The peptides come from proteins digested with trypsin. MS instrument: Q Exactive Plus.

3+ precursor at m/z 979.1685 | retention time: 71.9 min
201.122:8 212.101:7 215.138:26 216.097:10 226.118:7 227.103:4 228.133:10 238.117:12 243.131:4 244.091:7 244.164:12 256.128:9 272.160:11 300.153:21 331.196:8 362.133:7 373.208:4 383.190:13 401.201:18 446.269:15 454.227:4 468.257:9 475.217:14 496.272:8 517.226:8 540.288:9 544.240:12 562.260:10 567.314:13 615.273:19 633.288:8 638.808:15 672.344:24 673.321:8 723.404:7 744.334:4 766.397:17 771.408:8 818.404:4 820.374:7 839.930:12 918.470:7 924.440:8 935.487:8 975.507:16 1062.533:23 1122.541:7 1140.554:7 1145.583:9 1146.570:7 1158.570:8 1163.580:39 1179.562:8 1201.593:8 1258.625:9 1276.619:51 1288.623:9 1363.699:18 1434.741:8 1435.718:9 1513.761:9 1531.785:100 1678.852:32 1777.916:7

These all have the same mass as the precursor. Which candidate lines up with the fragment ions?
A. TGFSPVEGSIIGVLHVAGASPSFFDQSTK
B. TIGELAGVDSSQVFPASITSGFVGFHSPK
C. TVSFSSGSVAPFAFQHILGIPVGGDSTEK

B; TIGELAGVDSSQVFPASITSGFVGFHSPK.

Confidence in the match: 99%
Interpreted peaks:
  201.122 int. SI
  215.138 b2+
  216.097 int. SQ
  226.118 y4-NH3++
  228.133 int. QV
  238.117 int. PAS-H2O
  243.131 int. EL
  244.164 y2+
  256.128 int. PAS
  272.160 b3+
  300.153 int. IGE
  331.196 y3+
  373.208 a4+
  383.190 b4-H2O+
  401.201 b4+
  468.257 y4+
  496.272 b5-H2O+
  567.314 b6-H2O+
  672.344 y6+
  723.404 b8-H2O+
  766.397 y15++
  771.408 y7+
  839.930 y16++
  918.470 y8+
  975.507 y9+
  1062.533 y10+
  1140.554 b12-H2O+
  1158.570 b12+
  1163.580 y11+
  1363.699 y13+
  1434.741 y14+
  1513.761 y15-H2O+
  1531.785 y15+
  1678.852 y16+
  1777.916 y17+